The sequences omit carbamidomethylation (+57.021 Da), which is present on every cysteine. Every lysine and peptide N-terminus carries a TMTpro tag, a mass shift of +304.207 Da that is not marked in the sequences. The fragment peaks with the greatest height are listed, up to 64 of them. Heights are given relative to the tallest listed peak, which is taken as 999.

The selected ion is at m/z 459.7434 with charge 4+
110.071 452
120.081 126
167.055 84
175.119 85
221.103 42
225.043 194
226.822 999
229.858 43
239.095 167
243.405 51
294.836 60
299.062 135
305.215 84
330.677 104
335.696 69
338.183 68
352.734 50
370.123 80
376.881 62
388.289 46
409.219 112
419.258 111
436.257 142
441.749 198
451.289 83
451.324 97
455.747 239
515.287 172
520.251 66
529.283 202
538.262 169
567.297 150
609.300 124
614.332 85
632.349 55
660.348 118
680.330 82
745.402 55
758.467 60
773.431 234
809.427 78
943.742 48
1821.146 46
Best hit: MSHLHFVAAEAYR - secure
PTMs: only the fixed ones | Precursor mass error: -1.5 ppm | Matched intensity: 43% | Protein: Putative UDP-N-acetylglucosamine-2-epimerase NeuC (neuC, Q6MMF3) | Protein positions: 146-158 | Precursor neutral mass: 1834.944 Da | Stretches of unproven order: S2-H3, V7-A8
What each peak is: imm. H = 110.071; imm. F = 120.081; y_1 = 175.119; intact tag = 305.215; b_3++ = 330.677; y_2 = 338.183; y_3 = 409.219; b_1 = 436.257; b_5++ = 455.747; y_4-H2O = 520.251; b_6++ = 529.283; y_4 = 538.262; y_5 = 609.300; b_8++ = 614.332; a_3 = 632.349; b_3 = 660.348; b_4 = 773.431

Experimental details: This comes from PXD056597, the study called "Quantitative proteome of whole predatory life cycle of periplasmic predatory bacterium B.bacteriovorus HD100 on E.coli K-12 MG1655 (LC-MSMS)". Sampled organism(s): Bdellovibrio bacteriovorus HD100. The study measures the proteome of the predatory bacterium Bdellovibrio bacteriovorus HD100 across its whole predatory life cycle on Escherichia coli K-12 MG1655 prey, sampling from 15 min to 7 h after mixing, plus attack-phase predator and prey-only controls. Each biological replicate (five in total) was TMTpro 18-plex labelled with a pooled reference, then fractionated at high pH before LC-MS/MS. Sample details: strain: HD100 and K-12 MG1655; material: cell pellet; genotype: wild type; medium: Ca/HEPES buffer. Digestion protease: trypsin. Data were collected on Orbitrap Fusion Lumos.